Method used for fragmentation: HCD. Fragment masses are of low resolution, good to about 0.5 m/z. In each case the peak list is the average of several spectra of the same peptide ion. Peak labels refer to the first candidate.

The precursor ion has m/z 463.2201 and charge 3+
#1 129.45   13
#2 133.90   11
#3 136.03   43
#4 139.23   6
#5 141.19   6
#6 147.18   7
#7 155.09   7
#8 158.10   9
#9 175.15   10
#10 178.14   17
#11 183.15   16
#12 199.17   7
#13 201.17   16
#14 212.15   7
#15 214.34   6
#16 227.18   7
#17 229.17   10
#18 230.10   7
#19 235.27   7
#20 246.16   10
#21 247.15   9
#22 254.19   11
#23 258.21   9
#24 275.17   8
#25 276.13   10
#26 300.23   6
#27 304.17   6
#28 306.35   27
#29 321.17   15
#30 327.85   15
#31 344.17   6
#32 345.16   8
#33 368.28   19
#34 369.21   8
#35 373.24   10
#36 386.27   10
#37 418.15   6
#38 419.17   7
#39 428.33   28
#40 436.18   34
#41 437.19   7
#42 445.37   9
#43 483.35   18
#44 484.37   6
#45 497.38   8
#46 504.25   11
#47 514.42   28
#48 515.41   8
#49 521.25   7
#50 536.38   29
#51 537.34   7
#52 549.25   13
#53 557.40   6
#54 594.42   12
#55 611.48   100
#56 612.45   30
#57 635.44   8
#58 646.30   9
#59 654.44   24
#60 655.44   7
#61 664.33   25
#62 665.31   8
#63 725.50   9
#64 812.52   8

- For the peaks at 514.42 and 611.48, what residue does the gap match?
  The peaks are 97.06 apart, matching proline (P) with residue mass 97.05.

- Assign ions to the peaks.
  y(1) 147.18, y(4) 514.42, y(5) 611.48, y(5) 2+ 306.35, b(2) 321.17, b(3) 436.18, b(4) 549.25, b(5) 664.33, y(2)-NH3 227.18, y(4)-NH3 497.38, y(5)-NH3 594.42, b(3)-H2O 418.15, b(5)-H2O 646.30, a(4) 521.25, b(3) isotope 437.19, y(4) isotope 515.41, y(5) isotope 612.45, b(5) isotope 665.31

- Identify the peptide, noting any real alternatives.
  #1 C[Carbamidomethyl]C[Carbamidomethyl]DLDIPNRPK (prob. 0.99)